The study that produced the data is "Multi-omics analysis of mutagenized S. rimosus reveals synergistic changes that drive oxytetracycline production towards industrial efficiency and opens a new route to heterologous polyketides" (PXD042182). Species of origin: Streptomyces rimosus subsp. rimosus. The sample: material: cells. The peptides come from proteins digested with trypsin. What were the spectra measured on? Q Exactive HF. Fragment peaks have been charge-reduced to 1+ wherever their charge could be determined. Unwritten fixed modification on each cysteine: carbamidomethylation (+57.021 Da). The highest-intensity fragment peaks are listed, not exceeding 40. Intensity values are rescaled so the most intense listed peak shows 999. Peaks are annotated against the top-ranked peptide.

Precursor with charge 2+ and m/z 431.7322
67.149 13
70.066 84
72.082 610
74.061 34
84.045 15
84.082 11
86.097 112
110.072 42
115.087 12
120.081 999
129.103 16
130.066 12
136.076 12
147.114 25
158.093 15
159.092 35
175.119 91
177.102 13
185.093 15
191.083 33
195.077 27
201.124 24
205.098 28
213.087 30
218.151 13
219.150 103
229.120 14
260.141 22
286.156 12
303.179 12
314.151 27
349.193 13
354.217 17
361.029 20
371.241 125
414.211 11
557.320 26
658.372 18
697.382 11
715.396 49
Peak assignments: y1 at 175.119 | y3 at 371.241 | y4 at 557.320 | y5 at 658.372 | y6 at 715.396 | b2 at 205.098 | y1-NH3 at 158.093 | y3-NH3 at 354.217 | y6-H2O at 697.382 | y6-H2O²⁺ at 349.193 | a2 at 177.102 | immonium P at 70.066 | immonium V at 72.082 | immonium T at 74.061 | immonium F at 120.081 | immonium W at 159.092
Rank 1: FGTWPVR
Confidence: 0.99
Share of listed intensity explained: 77% | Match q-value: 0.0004 | Observed mass: 861.450 Da